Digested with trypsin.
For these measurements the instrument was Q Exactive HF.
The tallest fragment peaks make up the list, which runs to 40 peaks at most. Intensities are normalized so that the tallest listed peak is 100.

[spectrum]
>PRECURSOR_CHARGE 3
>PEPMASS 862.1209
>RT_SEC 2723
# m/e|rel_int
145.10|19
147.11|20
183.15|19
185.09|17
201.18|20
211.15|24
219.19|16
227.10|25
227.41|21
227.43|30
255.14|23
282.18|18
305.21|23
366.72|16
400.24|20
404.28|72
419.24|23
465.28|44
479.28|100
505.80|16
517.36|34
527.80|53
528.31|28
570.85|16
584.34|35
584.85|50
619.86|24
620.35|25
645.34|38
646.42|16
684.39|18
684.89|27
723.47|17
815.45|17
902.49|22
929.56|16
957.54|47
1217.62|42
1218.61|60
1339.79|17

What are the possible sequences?
(itraq8)-SRPSPQPLAEPSMSGLPEFPR (very strong, 99%)

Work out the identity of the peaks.
255.14 = y2-NH3 | 282.18 = int(PLA) | 305.21 = tag ion | 366.72 = b4^2 | 419.24 = y3 | 479.28 = b6^2 | 527.80 = b7^2 | 584.34 = b8^2 | 584.85 = b8^2+i | 619.86 = b9^2 | 620.35 = b9^2+i | 645.34 = y5 | 684.39 = b10^2 | 684.89 = b10^2+i | 815.45 = y7 | 902.49 = y8 | 957.54 = b6 | 1217.62 = y11 | 1218.61 = y11+i